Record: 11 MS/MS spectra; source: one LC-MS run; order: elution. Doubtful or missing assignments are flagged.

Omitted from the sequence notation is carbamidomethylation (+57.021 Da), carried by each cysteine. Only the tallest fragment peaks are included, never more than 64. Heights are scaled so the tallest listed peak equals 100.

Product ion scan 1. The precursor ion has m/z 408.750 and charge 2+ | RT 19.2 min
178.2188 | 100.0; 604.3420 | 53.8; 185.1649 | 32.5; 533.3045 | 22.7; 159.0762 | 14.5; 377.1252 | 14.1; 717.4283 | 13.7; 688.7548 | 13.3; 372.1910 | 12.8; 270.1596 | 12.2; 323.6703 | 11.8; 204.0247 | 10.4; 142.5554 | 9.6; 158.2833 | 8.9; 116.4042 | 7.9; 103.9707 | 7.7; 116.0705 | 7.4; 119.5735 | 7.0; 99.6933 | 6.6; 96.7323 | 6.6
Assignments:
- y4, 533.3045
- y5 +A, 604.3420
- y6 +L, 717.4283
- b6-NH3^2+, 270.1596
- a2, 185.1649
Ranking:
  VLAGKSK[GG] (50%)
  VLAGK[GG]SK (30%)
The fragments leave the site open.

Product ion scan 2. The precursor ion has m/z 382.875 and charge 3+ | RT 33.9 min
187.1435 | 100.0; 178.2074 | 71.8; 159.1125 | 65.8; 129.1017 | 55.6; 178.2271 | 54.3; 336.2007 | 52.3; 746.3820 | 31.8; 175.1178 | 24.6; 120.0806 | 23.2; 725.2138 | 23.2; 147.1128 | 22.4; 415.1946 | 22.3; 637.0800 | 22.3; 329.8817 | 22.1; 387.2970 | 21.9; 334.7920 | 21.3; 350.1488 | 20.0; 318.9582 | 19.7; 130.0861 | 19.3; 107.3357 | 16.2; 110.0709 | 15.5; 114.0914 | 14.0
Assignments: -
Ranking: none found

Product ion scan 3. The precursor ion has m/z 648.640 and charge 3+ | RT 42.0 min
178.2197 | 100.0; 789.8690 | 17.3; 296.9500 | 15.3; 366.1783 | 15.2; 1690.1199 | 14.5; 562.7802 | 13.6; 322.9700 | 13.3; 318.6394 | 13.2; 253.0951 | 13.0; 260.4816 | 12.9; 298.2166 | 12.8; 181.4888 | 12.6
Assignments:
- y12^2+, 789.8690
- b3 +IHD, 366.1783
Ranking:
  IHDPYDCNK[GG]NNQALK (40%)
  IHDPYDCNKNNQALK[GG] (10%)
The fragments leave the site open.

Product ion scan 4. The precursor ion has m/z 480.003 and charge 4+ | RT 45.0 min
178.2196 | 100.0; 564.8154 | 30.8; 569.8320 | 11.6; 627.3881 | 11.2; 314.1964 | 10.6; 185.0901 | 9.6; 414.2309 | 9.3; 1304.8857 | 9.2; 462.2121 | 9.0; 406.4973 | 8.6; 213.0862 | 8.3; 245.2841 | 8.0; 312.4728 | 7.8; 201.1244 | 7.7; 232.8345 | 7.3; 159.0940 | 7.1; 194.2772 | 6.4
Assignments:
- y9^2+, 564.8154
- b5, 414.2309
- y2-NH3, 201.1244
Ranking:
  LASAAYPDPSK[GG]QKPMAK (35%)
  LASAAYPDPSKQK[GG]PMAK (15%)
  LASAAYPDPSKQKPMAK[GG] (10%)
The fragments leave the site open.

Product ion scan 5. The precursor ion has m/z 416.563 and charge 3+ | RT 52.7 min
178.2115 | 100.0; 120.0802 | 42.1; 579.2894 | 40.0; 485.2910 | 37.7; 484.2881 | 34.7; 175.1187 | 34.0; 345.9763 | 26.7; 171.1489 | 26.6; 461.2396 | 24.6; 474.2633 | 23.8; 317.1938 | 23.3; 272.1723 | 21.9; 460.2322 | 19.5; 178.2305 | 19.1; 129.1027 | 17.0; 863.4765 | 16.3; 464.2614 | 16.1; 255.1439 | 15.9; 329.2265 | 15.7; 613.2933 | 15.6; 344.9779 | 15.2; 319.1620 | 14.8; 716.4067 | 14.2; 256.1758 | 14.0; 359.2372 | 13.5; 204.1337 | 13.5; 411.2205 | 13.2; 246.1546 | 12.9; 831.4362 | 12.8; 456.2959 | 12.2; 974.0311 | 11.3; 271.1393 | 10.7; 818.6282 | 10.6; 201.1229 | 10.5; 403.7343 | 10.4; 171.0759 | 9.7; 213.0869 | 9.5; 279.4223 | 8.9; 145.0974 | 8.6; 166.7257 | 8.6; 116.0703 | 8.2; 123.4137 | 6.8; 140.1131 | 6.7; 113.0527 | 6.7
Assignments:
- y1 +R, 175.1187
- y3 +AL, 359.2372
- y4 +D, 474.2633
- y5 +K[GG], 716.4067
- y6 +F, 863.4765
- a2, 171.1489
- imm F, 120.0802
Ranking:
  VVGEFK[GG]DALR (85%)
Elemental formula: C55H90N16O17
From protein: Autophagy-related protein 101 (ATG101, Q9BSB4)

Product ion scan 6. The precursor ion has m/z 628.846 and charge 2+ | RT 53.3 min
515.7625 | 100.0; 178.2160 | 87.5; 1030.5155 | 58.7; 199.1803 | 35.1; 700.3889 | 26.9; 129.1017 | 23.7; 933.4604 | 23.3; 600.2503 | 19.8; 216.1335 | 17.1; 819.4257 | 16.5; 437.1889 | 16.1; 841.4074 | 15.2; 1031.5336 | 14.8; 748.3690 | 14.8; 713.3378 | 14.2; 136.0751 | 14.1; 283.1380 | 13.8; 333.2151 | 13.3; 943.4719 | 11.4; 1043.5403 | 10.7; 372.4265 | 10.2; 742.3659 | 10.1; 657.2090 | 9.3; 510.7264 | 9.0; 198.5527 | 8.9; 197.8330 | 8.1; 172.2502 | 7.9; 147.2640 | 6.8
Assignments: -
Ranking: no reliable match

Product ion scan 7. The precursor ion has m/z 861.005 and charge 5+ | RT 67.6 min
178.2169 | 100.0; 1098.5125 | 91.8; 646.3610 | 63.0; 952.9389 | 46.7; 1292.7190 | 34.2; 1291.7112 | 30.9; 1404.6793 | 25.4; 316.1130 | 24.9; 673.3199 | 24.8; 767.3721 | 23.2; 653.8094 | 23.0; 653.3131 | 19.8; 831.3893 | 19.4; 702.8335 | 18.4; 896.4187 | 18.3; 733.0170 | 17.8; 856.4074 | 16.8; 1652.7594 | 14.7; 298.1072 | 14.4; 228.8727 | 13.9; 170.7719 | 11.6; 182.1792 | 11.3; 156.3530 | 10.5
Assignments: -
Ranking: no confident match

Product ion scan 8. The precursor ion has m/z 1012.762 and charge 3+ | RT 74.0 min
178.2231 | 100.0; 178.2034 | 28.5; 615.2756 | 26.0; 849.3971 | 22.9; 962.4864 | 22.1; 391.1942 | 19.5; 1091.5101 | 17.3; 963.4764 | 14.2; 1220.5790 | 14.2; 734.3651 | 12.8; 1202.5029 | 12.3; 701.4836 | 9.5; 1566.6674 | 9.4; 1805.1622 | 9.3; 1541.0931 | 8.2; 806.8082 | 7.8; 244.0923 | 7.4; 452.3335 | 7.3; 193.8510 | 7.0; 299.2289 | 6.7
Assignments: -
Ranking: unassigned

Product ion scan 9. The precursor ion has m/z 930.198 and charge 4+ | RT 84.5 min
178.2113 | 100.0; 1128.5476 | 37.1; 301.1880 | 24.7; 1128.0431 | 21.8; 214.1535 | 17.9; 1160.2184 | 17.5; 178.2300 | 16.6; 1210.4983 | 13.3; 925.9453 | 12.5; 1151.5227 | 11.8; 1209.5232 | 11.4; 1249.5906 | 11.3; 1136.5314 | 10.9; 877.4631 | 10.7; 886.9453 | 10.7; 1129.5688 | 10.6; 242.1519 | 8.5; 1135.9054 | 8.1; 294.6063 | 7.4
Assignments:
- y3 +PGK, 301.1880
- y20^2+, 1128.0431
- y22^2+ +NE, 1249.5906
- b2 +QI, 242.1519
- a2, 214.1535
- prec-NH3^4+, 925.9453
- y20^2+ M+1, 1128.5476
Ranking:
  QIAPEYFEK[GG]NEPYLEAACNDVDRWPAPVPGK (60%)

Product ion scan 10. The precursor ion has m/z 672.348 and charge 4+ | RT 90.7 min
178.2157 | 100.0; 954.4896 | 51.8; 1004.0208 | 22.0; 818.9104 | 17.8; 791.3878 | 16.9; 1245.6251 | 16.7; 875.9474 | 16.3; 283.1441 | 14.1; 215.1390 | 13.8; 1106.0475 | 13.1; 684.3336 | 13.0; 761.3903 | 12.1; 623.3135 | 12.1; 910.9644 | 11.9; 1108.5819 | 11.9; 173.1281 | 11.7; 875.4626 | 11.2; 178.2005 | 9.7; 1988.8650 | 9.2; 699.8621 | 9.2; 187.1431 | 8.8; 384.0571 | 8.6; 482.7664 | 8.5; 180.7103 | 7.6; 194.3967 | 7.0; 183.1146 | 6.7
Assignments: -
Ranking: unknown

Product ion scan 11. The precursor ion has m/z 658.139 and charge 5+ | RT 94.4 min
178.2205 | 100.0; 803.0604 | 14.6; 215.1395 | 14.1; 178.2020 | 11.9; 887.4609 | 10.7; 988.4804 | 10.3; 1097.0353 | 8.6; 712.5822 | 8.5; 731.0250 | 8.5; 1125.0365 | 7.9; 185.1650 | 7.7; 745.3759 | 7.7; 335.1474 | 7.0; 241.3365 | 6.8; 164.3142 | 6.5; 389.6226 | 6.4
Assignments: -
Ranking: unassigned

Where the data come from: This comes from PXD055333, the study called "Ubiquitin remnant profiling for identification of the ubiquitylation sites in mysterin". The sample analysed here came from Homo sapiens. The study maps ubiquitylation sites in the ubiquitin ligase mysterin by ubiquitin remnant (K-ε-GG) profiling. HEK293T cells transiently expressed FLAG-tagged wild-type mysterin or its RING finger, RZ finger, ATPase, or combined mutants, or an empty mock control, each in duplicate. Proteins were digested with trypsin. Setup: Orbitrap Fusion Lumos, HCD.